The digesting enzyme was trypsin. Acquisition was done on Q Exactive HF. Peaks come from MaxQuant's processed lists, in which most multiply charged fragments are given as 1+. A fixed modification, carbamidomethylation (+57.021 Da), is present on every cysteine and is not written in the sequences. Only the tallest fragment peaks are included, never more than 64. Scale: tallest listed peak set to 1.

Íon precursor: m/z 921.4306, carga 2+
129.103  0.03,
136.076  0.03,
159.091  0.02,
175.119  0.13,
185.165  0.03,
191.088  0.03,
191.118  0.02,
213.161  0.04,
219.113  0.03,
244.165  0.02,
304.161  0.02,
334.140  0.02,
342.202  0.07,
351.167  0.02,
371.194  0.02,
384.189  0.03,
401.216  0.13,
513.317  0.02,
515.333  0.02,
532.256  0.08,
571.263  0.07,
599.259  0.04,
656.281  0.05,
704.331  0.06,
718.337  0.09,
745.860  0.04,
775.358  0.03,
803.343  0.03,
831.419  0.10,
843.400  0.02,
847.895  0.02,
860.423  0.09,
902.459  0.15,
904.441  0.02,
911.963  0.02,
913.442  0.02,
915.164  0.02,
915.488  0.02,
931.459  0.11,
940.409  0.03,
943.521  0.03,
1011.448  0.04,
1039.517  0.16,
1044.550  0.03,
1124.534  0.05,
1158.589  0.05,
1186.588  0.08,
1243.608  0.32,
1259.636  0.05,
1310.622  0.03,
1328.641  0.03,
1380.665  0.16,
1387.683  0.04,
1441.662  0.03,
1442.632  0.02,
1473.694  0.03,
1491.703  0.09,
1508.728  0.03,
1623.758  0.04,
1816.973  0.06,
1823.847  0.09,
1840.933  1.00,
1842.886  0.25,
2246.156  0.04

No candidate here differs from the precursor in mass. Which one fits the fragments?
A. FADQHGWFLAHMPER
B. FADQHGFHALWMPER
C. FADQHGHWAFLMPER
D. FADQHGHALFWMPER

B, i.e. FADQHGFHALWMPER. Number of matched b and y ions: 16 for A, 24 for B, 16 for C and 18 for D.

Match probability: 99%
Peaks accounted for: {"y1": 175.12, "y2": 304.16, "y3": 401.22, "y4": 532.26, "y5": 718.34, "y6": 831.42, "y7": 902.46, "y8": 1039.52, "y9": 1186.59, "y10": 1243.61, "y11": 1380.67, "y12": 1508.73, "y13": 1623.76, "y14^2+": 847.90, "b2": 219.11, "b3": 334.14, "b5": 599.26, "b6": 656.28, "b7": 803.34, "b8": 940.41, "b9": 1011.45, "b10": 1124.53, "b11": 1310.62, "b12": 1441.66, "y3-NH3": 384.19, "y12-NH3": 1491.70, "y12-H2O^2+": 745.86, "a2": 191.12, "a5": 571.26, "a7": 775.36, "immonium W": 159.09}